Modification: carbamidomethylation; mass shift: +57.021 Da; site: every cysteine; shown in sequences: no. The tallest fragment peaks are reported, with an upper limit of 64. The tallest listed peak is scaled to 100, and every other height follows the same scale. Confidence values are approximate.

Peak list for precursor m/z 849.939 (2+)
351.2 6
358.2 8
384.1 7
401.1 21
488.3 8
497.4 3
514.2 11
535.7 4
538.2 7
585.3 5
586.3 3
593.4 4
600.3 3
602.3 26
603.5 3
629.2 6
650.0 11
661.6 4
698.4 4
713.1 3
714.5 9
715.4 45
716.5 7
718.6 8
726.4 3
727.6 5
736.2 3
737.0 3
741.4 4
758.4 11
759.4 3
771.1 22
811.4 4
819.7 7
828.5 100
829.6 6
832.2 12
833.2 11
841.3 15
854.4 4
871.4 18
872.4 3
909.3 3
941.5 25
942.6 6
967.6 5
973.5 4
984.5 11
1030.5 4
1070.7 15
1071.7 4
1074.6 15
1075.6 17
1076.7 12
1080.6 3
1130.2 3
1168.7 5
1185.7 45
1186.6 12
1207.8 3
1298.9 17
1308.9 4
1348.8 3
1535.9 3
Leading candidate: (carb)-DIEIDELIINHGFK 0.85 / something unlisted 0.15
Modified residues: carbamylation on the N-terminus
Chemical formula: C76H119N19O25
Share of listed intensity explained: 73%
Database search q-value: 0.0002
Taxon: Bacillus subtilis
Stretches of unproven order: G12-K14
Annotated peaks: 351.2 = y3, 401.1 = b3, 488.3 = y4, 514.2 = b4, 585.3 = y5-17, 593.4 = y10(2+), 602.3 = y5, 603.5 = y5+i, 629.2 = b5, 650.0 = y11(2+), 698.4 = y6-17, 714.5 = y12(2+), 715.4 = y6, 716.5 = y6+i, 758.4 = b6, 759.4 = b6+i, 771.1 = y13(2+), 811.4 = y7-17, 828.5 = y7, 829.6 = y7+i, 841.3 = p-18(2+), 871.4 = b7, 872.4 = b7+i, 941.5 = y8, 942.6 = y8+i, 984.5 = b8, 1070.7 = y9, 1071.7 = y9+i, 1168.7 = y10-17, 1185.7 = y10, 1186.6 = y10+i, 1298.9 = y11, 1348.8 = b11

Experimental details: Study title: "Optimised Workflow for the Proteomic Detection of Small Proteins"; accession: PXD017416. Sample origin: Bacillus subtilis subsp. subtilis str. 168. Peptides were produced with trypsin as the protease. Fragmentation was carried out by CID. MS2 resolution: low (0.5 m/z tolerance).